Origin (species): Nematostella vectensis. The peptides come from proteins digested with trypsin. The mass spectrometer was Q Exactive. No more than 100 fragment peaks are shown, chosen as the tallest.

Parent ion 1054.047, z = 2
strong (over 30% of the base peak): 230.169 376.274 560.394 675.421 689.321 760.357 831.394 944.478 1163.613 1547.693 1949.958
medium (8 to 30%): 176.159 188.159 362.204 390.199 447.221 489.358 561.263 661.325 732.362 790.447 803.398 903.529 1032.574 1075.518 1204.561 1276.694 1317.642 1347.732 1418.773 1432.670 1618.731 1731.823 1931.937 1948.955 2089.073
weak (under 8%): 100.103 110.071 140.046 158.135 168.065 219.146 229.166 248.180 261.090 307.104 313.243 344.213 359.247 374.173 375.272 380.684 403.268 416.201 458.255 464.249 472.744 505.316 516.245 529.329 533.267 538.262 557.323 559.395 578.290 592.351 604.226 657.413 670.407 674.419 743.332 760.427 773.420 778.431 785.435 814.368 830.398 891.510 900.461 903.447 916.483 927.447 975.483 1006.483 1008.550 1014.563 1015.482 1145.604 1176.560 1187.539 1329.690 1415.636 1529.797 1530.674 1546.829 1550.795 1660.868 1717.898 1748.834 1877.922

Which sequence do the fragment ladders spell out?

The neutral mass of the precursor (m/z 1054.047, 2+) is 2106.079 Da.

y series, read from the C-terminus, starting from water plus a proton (19.018):
y1 376.274: +357.256 = K(+229.16)
y2 489.358: +113.084 = L/I
y3 560.394: +71.036 = A
y4 675.421: +115.027 = D
y5 790.447: +115.026 = D
y6 903.529: +113.082 = L/I
y7 1032.574: +129.045 = E
y8 1163.613: +131.039 = M
y9 1276.694: +113.081 = L/I
y10 1347.732: +71.038 = A
y11 1418.773: +71.041 = A
y12 1546.829: +128.056 = Q
y13 1660.868: +114.039 = N
y14 1717.898: +57.030 = G
Whole peptide (MH+) minus the last y ion: 389.19 = C(+57.02) with the terminal +229.16

b series | from N-terminus | start H+ (1.007):
b1 390.199: +389.192 = C(+57.02) with the terminal +229.16
b2 447.221: +57.022 = G
b3 561.263: +114.042 = N
b4 689.321: +128.058 = Q
b5 760.357: +71.036 = A
b6 831.394: +71.037 = A
b7 944.478: +113.084 = L/I
b8 1075.518: +131.040 = M
b9 1204.561: +129.043 = E
b10 1317.642: +113.081 = L/I
b11 1432.670: +115.028 = D
b12 1547.693: +115.023 = D
b13 1618.731: +71.038 = A
b14 1731.823: +113.092 = L/I
Whole peptide (MH+, less water) minus the last b ion: 357.25 = K(+229.16)

Assigned peptide [+229.1629]-C[+57.0215]GNQAAIMELDDALK[+229.1629], theoretical mass 2106.086 Da. Caveat: nothing in these steps tells L from I.

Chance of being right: 99%
Peak identities:
mz,ion
376.274,y1
489.358,y2
560.394,y3
675.421,y4
790.447,y5
903.529,y6
1032.574,y7
1163.613,y8
1276.694,y9
1347.732,y10
1418.773,y11
1546.829,y12
1660.868,y13
1717.898,y14
390.199,b1
447.221,b2
561.263,b3
689.321,b4
760.357,b5
831.394,b6
944.478,b7
1075.518,b8
1204.561,b9
1317.642,b10
1432.670,b11
1547.693,b12
1618.731,b13
1731.823,b14
359.247,y1-NH3
657.413,y4-H2O
773.420,y5-NH3
1014.563,y7-H2O
1145.604,y8-H2O
1529.797,y12-NH3
743.332,b5-NH3
814.368,b6-NH3
927.447,b7-NH3
1187.539,b9-NH3
1415.636,b11-NH3
1530.674,b12-NH3
362.204,a1
533.267,a3
661.325,a4
732.362,a5
803.398,a6
916.483,a7
1176.560,a9
261.090,internal-ME
374.173,internal-IME
230.169,intact tag